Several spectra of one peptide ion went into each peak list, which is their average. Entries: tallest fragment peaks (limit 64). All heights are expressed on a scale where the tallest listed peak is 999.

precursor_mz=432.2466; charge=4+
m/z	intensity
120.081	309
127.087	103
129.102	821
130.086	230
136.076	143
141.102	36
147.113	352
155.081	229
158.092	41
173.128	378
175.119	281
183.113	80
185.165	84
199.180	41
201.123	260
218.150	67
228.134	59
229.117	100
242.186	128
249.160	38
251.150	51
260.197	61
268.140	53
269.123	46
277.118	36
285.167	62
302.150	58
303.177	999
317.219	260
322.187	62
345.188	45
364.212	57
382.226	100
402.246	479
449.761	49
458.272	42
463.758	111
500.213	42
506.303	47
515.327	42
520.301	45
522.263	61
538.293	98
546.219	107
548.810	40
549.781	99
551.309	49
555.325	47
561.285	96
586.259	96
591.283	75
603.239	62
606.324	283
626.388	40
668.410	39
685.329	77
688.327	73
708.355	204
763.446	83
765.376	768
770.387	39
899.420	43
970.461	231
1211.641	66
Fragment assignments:
| m/z | ion |
|---|---|
| 303.177 | y2 |
| 402.246 | y3 |
| 606.324 | b11 2+ |
| 175.119 | y1 |
| 136.076 | immonium Y |
| 242.186 | b2 |
| 463.758 | b8 2+ |
| 382.226 | b7 2+ |
| 538.293 | y14 3+ |
| 763.446 | b7 |
| 1211.641 | b11 |
| 285.167 | y2-H2O |
| 322.187 | internal AIH |
| 520.301 | b9 2+ |
| 515.327 | y4 |
| 158.092 | y1-NH3 |
| 548.810 | b10 2+ |
| 626.388 | b6 |
Proposed peptides:
1. LKAEAIHYIGDLVQR	0.99
Mods: none; Monoisotopic mass: 1724.9574 Da; Bond coverage: 11 of 14; From protein: DNA-directed RNA polymerase subunit alpha (rpoA, P0A7Z4); Order not shown by the fragments: A3-I6

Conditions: The material is from Escherichia coli. The experiment used HCD for fragmentation.